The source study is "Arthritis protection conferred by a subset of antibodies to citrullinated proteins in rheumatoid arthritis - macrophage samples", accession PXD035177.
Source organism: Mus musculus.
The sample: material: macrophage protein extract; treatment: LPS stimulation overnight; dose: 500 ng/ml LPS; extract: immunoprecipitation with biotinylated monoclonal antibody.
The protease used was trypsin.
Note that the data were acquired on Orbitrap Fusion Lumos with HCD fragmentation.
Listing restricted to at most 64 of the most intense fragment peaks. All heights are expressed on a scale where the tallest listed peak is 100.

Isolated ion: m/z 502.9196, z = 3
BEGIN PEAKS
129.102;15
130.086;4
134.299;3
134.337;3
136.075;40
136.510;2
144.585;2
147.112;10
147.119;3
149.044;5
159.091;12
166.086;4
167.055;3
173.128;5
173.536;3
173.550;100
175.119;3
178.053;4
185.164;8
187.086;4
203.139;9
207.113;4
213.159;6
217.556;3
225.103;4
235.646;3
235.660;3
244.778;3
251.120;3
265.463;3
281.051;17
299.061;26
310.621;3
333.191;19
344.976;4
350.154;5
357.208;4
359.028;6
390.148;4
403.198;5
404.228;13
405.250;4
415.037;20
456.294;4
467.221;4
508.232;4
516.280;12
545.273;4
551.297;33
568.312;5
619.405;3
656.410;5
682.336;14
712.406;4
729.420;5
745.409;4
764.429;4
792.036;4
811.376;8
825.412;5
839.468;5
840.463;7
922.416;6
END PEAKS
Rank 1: YKLYQEMFAWK (almost certain)
Calculated monoisotopic mass: 1505.7377 Da
Error: -0.5 ppm
Intensity explained: 35%
Backbone bonds with an ion: 8 of 10
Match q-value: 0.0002
Taxon: Mus musculus
Precursor neutral mass: 1505.737 Da
Annotated peaks:
BEGIN PEAKS
129.102;15 (y1-H2O)
130.086;4 (y1-NH3)
134.299;3 (unknown)
134.337;3 (unknown)
136.075;40 (immonium Y)
136.510;2 (unknown)
144.585;2 (unknown)
147.112;10 (y1)
147.119;3 (unknown)
149.044;5 (unknown)
159.091;12 (immonium W)
166.086;4 (unknown)
167.055;3 (unknown)
173.128;5 (unknown)
173.536;3 (unknown)
173.550;100 (unknown)
175.119;3 (unknown)
178.053;4 (unknown)
185.164;8 (unknown)
187.086;4 (unknown)
203.139;9 (unknown)
207.113;4 (unknown)
213.159;6 (unknown)
217.556;3 (unknown)
225.103;4 (unknown)
235.646;3 (unknown)
235.660;3 (unknown)
244.778;3 (unknown)
251.120;3 (unknown)
265.463;3 (unknown)
281.051;17 (unknown)
299.061;26 (unknown)
310.621;3 (unknown)
333.191;19 (y2)
344.976;4 (unknown)
350.154;5 (int MFA)
357.208;4 (unknown)
359.028;6 (unknown)
390.148;4 (unknown)
403.198;5 (unknown)
404.228;13 (y3)
405.250;4 (b3)
415.037;20 (unknown)
456.294;4 (unknown)
467.221;4 (unknown)
508.232;4 (unknown)
516.280;12 (unknown)
545.273;4 (unknown)
551.297;33 (y4)
568.312;5 (b4)
619.405;3 (unknown)
656.410;5 (unknown)
682.336;14 (y5)
712.406;4 (unknown)
729.420;5 (unknown)
745.409;4 (unknown)
764.429;4 (unknown)
792.036;4 (unknown)
811.376;8 (y6)
825.412;5 (b6)
839.468;5 (unknown)
840.463;7 (unknown)
922.416;6 (y7-NH3)
END PEAKS